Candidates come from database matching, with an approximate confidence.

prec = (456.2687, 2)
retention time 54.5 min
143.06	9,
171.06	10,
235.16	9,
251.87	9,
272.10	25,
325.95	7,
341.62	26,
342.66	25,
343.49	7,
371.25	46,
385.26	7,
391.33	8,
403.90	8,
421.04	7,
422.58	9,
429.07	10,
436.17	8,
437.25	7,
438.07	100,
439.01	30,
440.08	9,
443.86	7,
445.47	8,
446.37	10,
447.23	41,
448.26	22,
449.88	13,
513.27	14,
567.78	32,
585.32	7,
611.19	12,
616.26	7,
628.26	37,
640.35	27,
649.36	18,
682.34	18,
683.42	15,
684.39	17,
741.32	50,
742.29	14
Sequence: GILDQLPR (almost certain)
Mods: none | Molecular formula: C40H70N12O12 | Cleavages seen: 5 of 7 | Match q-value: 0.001
What each peak is: 143.06 = a2+; 171.06 = b2+; 272.10 = y2+; 371.25 = y6++; 385.26 = y3+; 447.23 = precursor-H2O++; 513.27 = y4+; 628.26 = y5+; 640.35 = b6+; 741.32 = y6+; 742.29 = y6+ M+1

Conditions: The peptides come from proteins digested with trypsin. Dissociation method: CID. Fragments were measured at unit resolution, so match them within 0.5 m/z.